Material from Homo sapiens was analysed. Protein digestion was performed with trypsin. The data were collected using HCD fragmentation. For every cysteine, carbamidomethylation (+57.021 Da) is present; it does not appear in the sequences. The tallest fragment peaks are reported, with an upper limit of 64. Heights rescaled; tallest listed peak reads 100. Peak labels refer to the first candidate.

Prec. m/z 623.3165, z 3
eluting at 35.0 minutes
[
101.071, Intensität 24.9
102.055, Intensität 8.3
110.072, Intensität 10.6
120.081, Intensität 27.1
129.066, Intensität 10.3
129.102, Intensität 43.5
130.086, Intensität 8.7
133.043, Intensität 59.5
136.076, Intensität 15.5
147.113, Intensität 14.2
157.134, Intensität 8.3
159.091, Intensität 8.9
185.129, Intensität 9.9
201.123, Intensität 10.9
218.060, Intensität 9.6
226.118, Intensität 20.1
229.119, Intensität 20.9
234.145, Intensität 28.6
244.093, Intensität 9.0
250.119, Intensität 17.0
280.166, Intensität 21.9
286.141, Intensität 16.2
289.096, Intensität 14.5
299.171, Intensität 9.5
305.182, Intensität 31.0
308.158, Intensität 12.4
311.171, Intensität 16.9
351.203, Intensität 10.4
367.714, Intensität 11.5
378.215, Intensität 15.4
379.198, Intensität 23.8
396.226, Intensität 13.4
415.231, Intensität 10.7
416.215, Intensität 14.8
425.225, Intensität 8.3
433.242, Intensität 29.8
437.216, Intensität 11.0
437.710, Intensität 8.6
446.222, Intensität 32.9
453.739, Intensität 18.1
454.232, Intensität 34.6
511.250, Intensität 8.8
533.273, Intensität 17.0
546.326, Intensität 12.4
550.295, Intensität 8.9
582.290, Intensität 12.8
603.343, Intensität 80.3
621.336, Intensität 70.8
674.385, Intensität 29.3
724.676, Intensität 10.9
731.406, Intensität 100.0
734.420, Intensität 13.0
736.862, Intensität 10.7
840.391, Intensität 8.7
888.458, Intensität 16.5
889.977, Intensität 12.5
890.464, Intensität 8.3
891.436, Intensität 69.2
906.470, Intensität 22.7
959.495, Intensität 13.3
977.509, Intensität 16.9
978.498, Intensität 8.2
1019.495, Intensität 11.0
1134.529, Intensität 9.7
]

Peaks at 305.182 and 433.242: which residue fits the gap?
The spacing of 128.060 matches glutamine (Q), whose residue mass is 128.059.

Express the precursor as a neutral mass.
Computed: 1866.928 Da. Method: (m/z − 1.00728) × 3.

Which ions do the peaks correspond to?
| m/z | ion |
|---|---|
| 101.071 | a1 |
| 129.066 | int(GA) |
| 129.102 | y1-18 |
| 130.086 | y1-17 |
| 133.043 | imm. C(cam) |
| 147.113 | y1 |
| 157.134 | int(AL-28) |
| 185.129 | int(AL) |
| 201.123 | int(LD-28) |
| 218.060 | int(CG) |
| 226.118 | b2 |
| 229.119 | int(LD) |
| 234.145 | y2 |
| 244.093 | int(DGA) |
| 286.141 | int(LDG) |
| 289.096 | int(GAC) |
| 299.171 | int(GIQ) |
| 305.182 | y3 |
| 308.158 | b3-17 |
| 378.215 | b4-18 |
| 379.198 | b4-17 |
| 396.226 | b4 |
| 415.231 | y4-18 |
| 416.215 | y4-17 |
| 433.242 | y4 |
| 437.216 | y9-18^2 |
| 437.710 | y9-17^2 |
| 446.222 | y9^2 |
| 454.232 | int(PGALD) |
| 511.250 | int(PGALDG) |
| 533.273 | b6-17 |
| 546.326 | y5 |
| 550.295 | b6 |
| 603.343 | y6 |
| 621.336 | b7 |
| 674.385 | y7 |
| 731.406 | y8 |
| 734.420 | b8 |
| 736.862 | y16^2 |
| 888.458 | b10-18 |
| 891.436 | y9 |
| 906.470 | b10 |
| 959.495 | b11-18 |
| 977.509 | b11 |
| 1019.495 | y11 |
| 1134.529 | y12 |

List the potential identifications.
QPVAPGALDGACGAGIQASK
Est. probability: 99%

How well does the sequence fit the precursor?
Theoretical m/z 623.3159; mass error +1.0 ppm.

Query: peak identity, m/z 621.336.
The peak at m/z 621.336 belongs to b7, i.e. the first 7 residues (QPVAPGA), charge 1+.

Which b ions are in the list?
b2, b4, b6, b7, b8, b10 and b11.

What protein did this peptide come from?
Transcriptional activator GLI3 (GLI3, P10071), residues 1261 to 1280.